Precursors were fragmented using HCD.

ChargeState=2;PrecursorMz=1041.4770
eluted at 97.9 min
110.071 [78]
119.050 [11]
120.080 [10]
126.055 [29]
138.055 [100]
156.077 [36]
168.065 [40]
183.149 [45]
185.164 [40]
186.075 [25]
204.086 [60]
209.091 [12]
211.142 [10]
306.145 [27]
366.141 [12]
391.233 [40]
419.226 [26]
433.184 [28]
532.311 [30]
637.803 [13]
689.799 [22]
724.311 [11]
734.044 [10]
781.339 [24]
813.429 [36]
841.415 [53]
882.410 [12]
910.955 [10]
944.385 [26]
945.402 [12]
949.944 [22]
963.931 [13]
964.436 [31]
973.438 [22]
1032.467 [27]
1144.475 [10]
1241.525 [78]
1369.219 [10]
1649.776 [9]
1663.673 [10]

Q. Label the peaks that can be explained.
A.
| m/z | ion |
|---|---|
| 1241.525 | y12 |
| 110.071 | immonium H |
| 841.415 | b8 |
| 183.149 | int PL-28 |
| 391.233 | a4 |
| 156.077 | y1 |
| 532.311 | b5 |
| 433.184 | y4 |
| 306.145 | b3 |
| 1032.467 | precursor-18^2 |
| 944.385 | y9 |
| 419.226 | b4 |
| 781.339 | y8 |
| 689.799 | y13^2 |
| 963.931 | b19^2 |
| 209.091 | b2 |
| 882.410 | b18^2 |
| 724.311 | y7 |
| 211.142 | int PL |
| 1144.475 | y11 |
| 1649.776 | b16 |

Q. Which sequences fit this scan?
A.
  [Gln->pyro-Glu]-QPPLLGDHPAEYGGPHGGYH (0.99)

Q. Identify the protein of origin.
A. Heterogeneous nuclear ribonucleoprotein L (HNRNPL, P14866), residues 306 to 325.